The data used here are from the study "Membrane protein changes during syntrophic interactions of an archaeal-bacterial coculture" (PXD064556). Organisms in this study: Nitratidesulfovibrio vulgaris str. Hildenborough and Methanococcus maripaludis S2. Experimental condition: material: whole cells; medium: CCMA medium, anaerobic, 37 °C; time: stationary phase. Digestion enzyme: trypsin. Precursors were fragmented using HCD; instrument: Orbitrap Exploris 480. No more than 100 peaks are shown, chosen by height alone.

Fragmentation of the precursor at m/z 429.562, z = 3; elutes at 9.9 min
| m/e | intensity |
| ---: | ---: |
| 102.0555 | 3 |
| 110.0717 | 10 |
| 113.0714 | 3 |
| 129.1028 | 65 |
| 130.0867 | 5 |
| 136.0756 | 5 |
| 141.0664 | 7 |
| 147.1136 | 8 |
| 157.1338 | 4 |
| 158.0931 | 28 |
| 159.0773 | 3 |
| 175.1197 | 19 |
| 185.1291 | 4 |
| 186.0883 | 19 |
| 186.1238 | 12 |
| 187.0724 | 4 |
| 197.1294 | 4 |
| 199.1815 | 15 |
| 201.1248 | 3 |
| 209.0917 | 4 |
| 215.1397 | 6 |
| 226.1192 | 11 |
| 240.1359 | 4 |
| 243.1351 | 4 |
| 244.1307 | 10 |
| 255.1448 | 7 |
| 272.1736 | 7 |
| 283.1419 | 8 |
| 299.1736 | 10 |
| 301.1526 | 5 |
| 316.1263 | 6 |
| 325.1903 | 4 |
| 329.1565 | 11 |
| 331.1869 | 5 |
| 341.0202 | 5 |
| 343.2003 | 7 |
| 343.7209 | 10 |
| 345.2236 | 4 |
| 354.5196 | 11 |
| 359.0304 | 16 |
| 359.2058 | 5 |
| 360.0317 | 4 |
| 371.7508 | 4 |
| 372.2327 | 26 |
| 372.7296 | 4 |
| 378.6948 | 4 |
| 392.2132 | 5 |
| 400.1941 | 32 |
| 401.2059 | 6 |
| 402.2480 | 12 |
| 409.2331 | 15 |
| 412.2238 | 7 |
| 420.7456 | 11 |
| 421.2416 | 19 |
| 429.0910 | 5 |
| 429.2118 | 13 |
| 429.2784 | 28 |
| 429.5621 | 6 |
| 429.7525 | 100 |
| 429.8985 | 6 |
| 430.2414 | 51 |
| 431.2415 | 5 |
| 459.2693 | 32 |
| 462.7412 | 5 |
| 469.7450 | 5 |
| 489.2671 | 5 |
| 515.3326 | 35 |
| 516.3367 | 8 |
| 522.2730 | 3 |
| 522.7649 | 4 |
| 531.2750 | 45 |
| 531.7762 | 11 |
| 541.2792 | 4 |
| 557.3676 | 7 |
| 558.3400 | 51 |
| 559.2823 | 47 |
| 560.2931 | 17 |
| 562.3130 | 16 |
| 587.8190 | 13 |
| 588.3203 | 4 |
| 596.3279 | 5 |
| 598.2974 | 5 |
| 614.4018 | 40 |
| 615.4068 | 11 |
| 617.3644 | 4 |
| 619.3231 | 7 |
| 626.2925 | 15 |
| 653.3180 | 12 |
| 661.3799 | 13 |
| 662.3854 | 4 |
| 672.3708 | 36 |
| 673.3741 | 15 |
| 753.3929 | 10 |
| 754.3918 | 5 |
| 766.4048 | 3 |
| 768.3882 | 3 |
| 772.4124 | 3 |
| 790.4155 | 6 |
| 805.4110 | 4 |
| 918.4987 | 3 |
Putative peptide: RGDAPEVGRW[Oxidation]K
Chance of being right: 0.40
Explained peaks: 147.1136 is y1, 562.3130 is y4, 661.3799 is y5, 331.1869 is y5(2+), 790.4155 is y6, 329.1565 is b3, 400.1941 is b4, 626.2925 is b6, 469.7450 is b9(2+), 129.1028 is y1-H2O, 130.0867 is y1-NH3, 772.4124 is y6-H2O, 598.2974 is a6, 429.5621 is p(3+), 102.0555 is imm. E, 429.8985 is p(3+)+i, 662.3854 is y5+i